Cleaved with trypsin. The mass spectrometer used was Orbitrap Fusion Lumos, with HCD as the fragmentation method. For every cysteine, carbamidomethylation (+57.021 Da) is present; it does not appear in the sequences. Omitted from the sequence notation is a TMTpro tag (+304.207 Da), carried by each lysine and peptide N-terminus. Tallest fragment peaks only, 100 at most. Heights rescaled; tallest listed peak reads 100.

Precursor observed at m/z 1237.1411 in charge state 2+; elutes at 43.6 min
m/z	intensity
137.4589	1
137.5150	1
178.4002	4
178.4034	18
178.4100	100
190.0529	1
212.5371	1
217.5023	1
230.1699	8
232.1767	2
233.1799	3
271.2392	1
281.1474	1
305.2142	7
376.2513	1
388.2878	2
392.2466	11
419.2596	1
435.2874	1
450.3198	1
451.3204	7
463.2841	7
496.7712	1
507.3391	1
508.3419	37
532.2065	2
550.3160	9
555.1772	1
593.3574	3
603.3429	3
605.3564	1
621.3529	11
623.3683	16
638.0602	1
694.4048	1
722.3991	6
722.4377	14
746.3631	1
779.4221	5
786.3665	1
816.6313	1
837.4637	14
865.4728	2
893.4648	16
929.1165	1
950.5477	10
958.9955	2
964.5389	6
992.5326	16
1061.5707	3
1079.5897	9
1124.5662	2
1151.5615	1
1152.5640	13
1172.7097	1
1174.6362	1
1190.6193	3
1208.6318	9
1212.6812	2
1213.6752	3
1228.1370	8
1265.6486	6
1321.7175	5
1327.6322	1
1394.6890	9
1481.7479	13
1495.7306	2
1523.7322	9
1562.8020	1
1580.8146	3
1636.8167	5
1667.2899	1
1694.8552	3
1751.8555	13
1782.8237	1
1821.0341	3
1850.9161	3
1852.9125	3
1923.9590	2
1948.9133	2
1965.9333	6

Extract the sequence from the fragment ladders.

The precursor, m/z 1237.1411 with charge state 2+, has neutral mass 2472.268 Da.

y ions: C-terminus first, starting mass water plus a proton (19.018):
y1 451.3204: +432.3026 = K(+304.21)
y2 508.3419: +57.0215 = G
y3 623.3683: +115.0264 = D
y4 722.4377: +99.0694 = V
y5 837.4637: +115.0260 = D
y6 950.5477: +113.0840 = L/I
y7 1079.5897: +129.0420 = E
y8 1208.6318: +129.0421 = E
y9 1321.7175: +113.0857 = L/I
y10 1481.7479: +160.0304 = C(+57.02)
y11 1580.8146: +99.0667 = V
y12 1694.8552: +114.0406 = N
y14 1852.9125: +158.0573 = a gap, perhaps A + S, or G + T
y15 1923.9590: +71.0465 = A
Delta mass, final y ion to intact peptide (MH+): 549.32 = an unread stretch

The b series goes from the N-terminus, and its starting value is a proton (1.007):
b1 392.2466: +391.2393 = S with the terminal +304.21
b2 463.2841: +71.0375 = A
b3 550.3160: +87.0319 = S
b4 621.3529: +71.0369 = A
b5 722.3991: +101.0462 = T
b6 779.4221: +57.0230 = G
b7 893.4648: +114.0427 = N
b8 992.5326: +99.0678 = V
b9 1152.5640: +160.0314 = C(+57.02)
b10 1265.6486: +113.0846 = L/I
b11 1394.6890: +129.0404 = E
b12 1523.7322: +129.0432 = E
b13 1636.8167: +113.0845 = L/I
b14 1751.8555: +115.0388 = D
b15 1850.9161: +99.0606 = V
b16 1965.9333: +115.0172 = D
From the last b ion up to MH+ less water: 489.33 = a gap, perhaps G + K(+304.21)

The sequence assigned to this spectrum is SASATGNVCIEEIDVDGK, and its computed mass is 2472.266 Da. Note that the steps do not separate L from I.

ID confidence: high
Interpreted peaks:
508.3419: y2
623.3683: y3
992.5326: b8
893.4648: b7
837.4637: y5
722.4377: y4
1751.8555: b14
1481.7479: y10
1152.5640: b9
392.2466: b1
621.3529: b4
950.5477: y6
1208.6318: y8
1394.6890: b11
550.3160: b3
1079.5897: y7
1523.7322: b12
1228.1370: parent-H2O++
451.3204: y1
305.2142: cleaved tag
463.2841: b2
1965.9333: b16
1265.6486: b10
722.3991: b5
964.5389: a8
1321.7175: y9
779.4221: b6
1636.8167: b13
593.3574: a4
603.3429: b4-H2O
1850.9161: b15
1580.8146: y11
1694.8552: y12
1190.6193: y8-H2O
1061.5707: y7-H2O
1852.9125: y14
1124.5662: a9
532.2065: int. CIEE
1923.9590: y15
865.4728: a7
1495.7306: a12
1948.9133: b16-NH3
435.2874: a2
605.3564: y3-H2O
1562.8020: y11-H2O
694.4048: a5